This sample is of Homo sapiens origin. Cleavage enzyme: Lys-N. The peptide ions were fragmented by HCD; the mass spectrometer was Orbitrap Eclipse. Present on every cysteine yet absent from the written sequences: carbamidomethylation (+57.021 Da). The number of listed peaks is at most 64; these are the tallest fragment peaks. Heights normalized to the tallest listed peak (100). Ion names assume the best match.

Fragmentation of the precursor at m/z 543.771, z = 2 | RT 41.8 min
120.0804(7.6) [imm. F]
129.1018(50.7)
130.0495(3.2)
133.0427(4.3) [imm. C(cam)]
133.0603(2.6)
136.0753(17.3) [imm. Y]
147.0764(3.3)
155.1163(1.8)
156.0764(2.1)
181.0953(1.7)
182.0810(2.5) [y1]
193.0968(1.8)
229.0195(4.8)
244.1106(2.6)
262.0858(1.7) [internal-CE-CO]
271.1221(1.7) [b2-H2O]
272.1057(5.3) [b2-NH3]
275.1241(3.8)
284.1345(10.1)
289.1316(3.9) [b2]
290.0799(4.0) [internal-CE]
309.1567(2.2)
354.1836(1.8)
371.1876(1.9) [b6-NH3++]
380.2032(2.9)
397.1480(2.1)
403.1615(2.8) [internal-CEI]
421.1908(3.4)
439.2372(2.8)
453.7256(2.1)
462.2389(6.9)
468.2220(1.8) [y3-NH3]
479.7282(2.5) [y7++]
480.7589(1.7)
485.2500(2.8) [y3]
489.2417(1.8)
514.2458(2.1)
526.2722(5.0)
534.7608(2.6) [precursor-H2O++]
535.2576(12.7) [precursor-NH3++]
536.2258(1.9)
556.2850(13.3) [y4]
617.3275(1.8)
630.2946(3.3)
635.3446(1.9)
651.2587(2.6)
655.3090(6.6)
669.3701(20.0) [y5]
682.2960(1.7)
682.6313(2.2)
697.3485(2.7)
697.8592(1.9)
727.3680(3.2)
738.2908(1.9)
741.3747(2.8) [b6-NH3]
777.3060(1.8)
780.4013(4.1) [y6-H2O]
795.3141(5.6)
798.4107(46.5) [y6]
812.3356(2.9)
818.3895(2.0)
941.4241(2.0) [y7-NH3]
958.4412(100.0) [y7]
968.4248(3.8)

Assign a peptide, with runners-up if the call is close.
KCEIARFY
Match confidence: firm, 99%